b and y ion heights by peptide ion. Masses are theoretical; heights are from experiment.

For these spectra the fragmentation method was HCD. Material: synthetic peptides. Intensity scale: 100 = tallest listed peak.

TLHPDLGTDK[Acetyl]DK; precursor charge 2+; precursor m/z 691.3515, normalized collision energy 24
- 147.113	4 y1
- 262.140	3 y2
- 352.198	66 b3
- 432.245	5 y3
- 515.756	6 y9^2
- 564.278	3 b5
- 584.286	82 y10^2
- 677.362	3 b6
- 705.341	4 y6
- 818.425	6 y7
- 933.452	4 y8
- 950.458	2 b9
- 1030.505	100 y9
- 1120.563	2 b10
- 1167.564	4 y10
- 1235.590	3 b11

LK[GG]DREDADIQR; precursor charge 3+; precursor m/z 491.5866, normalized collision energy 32
- 175.119	9 y1
- 303.178	9 y2
- 356.229	1 b2
- 416.262	28 y3
- 436.217	6 b6^2
- 471.736	1 b7^2
- 501.752	18 y8^2
- 529.249	6 b8^2
- 531.289	15 y4
- 559.265	100 y9^2
- 602.326	16 y5
- 680.334	77 y10^2
- 717.353	4 y6
- 846.395	2 y7
- 871.427	1 b6
- 1057.491	3 b8

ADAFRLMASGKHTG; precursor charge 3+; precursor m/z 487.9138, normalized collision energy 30
- 177.087	11 y2
- 187.071	54 b2
- 258.108	23 b3
- 293.651	11 y6^2
- 314.146	32 y3
- 329.169	5 y7^2
- 337.685	7 b6^2
- 403.205	9 b7^2
- 482.239	15 b9^2
- 499.262	8 y5
- 529.282	7 y10^2
- 561.278	11 b5
- 586.294	27 y6
- 602.816	36 y11^2
- 638.335	100 y12^2
- 657.331	29 y7
- 674.362	23 b6
- 695.848	62 y13^2
- 805.403	20 b7

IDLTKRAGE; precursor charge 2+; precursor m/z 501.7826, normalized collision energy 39
- 205.082	2 y2
- 229.118	22 b2
- 331.185	10 y6^2
- 387.727	24 y7^2
- 428.256	4 b8^2
- 432.220	4 y4
- 445.241	13 y8^2
- 560.315	8 y5
- 661.363	25 y6
- 774.447	100 y7
- 889.474	4 y8

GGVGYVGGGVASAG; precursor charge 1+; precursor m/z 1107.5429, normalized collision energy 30
- 147.076	6 y2
- 214.119	22 b3
- 234.108	11 y3
- 271.140	69 b4
- 305.146	23 y4
- 434.203	100 b5
- 518.257	9 y7
- 533.272	63 b6
- 575.278	43 y8
- 590.293	40 b7
- 647.315	17 b8
- 674.347	25 y9
- 704.336	53 b9
- 803.405	43 b10
- 874.442	25 b11
- 961.474	16 b12
- 1032.511	11 b13

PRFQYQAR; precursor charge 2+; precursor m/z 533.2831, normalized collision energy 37
- 175.119	64 y1
- 246.156	8 y2
- 254.161	33 b2
- 265.148	6 b4^2
- 346.679	5 b5^2
- 374.215	8 y3
- 401.230	6 b3
- 410.709	4 b6^2
- 484.757	16 y7^2
- 529.288	26 b4
- 537.278	25 y4
- 665.337	29 y5
- 692.352	24 b5
- 812.405	100 y6
- 820.410	28 b6
- 891.447	18 b7

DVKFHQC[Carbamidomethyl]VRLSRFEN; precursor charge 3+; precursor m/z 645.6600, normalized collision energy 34
- 133.061	47 y1
- 215.103	12 b2
- 343.198	4 b3
- 383.198	1 y6^2
- 461.249	2 y7^2
- 490.266	13 b4
- 510.783	4 y8^2
- 590.798	7 y9^2
- 627.325	6 b5
- 652.305	2 y5
- 654.828	28 y10^2
- 723.357	84 y11^2
- 755.383	5 b6
- 765.389	7 y6
- 796.891	100 y12^2
- 860.939	27 y13^2

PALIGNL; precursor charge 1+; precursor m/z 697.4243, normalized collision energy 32
- 169.097	41 b2
- 246.145	5 y2
- 282.181	100 b3
- 303.166	6 y3
- 395.265	17 b4
- 416.250	9 y4
- 452.287	7 b5
- 529.334	3 y5
- 566.330	6 b6

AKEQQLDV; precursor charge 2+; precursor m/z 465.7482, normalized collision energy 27
- 118.086	61 y1
- 200.139	25 b2
- 233.113	100 y2
- 293.153	13 b5^2
- 329.182	10 b3
- 346.197	10 y3
- 349.695	3 b6^2
- 407.209	10 b7^2
- 457.241	18 b4
- 474.256	11 y4
- 585.299	43 b5
- 602.314	1 y5
- 698.383	41 b6
- 813.410	97 b7
- 859.452	5 y7

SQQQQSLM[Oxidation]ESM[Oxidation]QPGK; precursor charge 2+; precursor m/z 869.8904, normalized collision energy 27
- 147.113	4 y1
- 204.134	5 y2
- 216.098	26 b2
- 301.187	100 y3
- 344.156	23 b3
- 429.246	9 y4
- 472.215	20 b4
- 576.281	10 y5
- 600.274	16 b5
- 634.286	2 y11^2
- 663.313	22 y6
- 687.306	6 b6
- 698.316	6 y12^2
- 762.345	25 y13^2
- 792.356	23 y7
- 800.390	6 b7
- 826.374	3 y14^2
- 939.391	34 y8
- 947.425	6 b8
- 1052.475	21 y9
- 1076.468	8 b9
- 1139.507	54 y10
- 1163.500	2 b10
- 1267.566	30 y11
- 1310.535	4 b11
- 1395.624	17 y12
- 1438.594	15 b12
- 1523.683	6 y13

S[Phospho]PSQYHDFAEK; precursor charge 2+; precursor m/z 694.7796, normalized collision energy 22
- 147.113	12 y1
- 265.058	5 b2
- 276.155	7 y2
- 347.193	5 y3
- 494.261	15 y4
- 519.238	14 y8^2
- 562.754	95 y9^2
- 611.280	100 y10^2
- 746.347	11 y6
- 895.298	6 b7
- 909.410	19 y7
- 1037.469	15 y8
- 1113.404	6 b9
- 1242.446	10 b10

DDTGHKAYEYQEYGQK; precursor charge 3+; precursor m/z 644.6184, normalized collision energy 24
- 147.113	28 y1
- 231.061	39 b2
- 275.171	4 y2
- 332.109	12 b3
- 332.193	27 y3
- 363.164	7 b7^2
- 376.682	8 y6^2
- 389.130	3 b4
- 444.696	26 b8^2
- 458.214	34 y7^2
- 495.256	62 y4
- 509.217	60 b9^2
- 522.735	4 y8^2
- 526.189	9 b5
- 590.749	57 b10^2
- 604.267	6 y9^2
- 624.299	100 y5
- 654.284	8 b6
- 654.778	36 b11^2
- 703.833	22 y11^2
- 719.299	43 b12^2
- 725.321	15 b7
- 752.357	82 y6
- 772.362	32 y12^2
- 800.873	74 y13^2
- 829.342	10 b14^2
- 851.397	55 y14^2
- 888.385	13 b8
- 893.371	18 b15^2
- 915.421	73 y7
- 1017.427	33 b9
- 1044.463	23 y8
- 1180.491	12 b10
- 1207.527	10 y9
- 1278.564	5 y10

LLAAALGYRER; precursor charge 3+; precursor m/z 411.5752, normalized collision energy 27
- 175.119	3 y1
- 227.175	6 b2
- 397.219	1 y6^2
- 432.738	4 y7^2
- 468.257	12 y8^2
- 503.775	100 y9^2
- 560.317	27 y10^2
- 680.347	1 y5

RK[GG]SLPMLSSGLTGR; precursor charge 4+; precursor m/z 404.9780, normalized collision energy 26
- 167.098	8 y3^2
- 175.119	11 y1
- 223.640	3 y4^2
- 232.140	27 y2
- 295.666	4 y6^2
- 300.185	8 b4^2
- 333.188	100 y3
- 348.711	19 b5^2
- 414.231	19 b6^2
- 446.272	15 y4
- 470.773	21 b7^2
- 486.278	9 b3
- 503.294	30 y5
- 509.771	9 y10^2
- 557.805	3 b9^2
- 586.316	12 b10^2
- 590.326	25 y6
- 599.362	33 b4
- 677.358	24 y7
- 790.442	13 y8
- 827.456	18 b6
- 921.482	4 y9
- 940.540	4 b7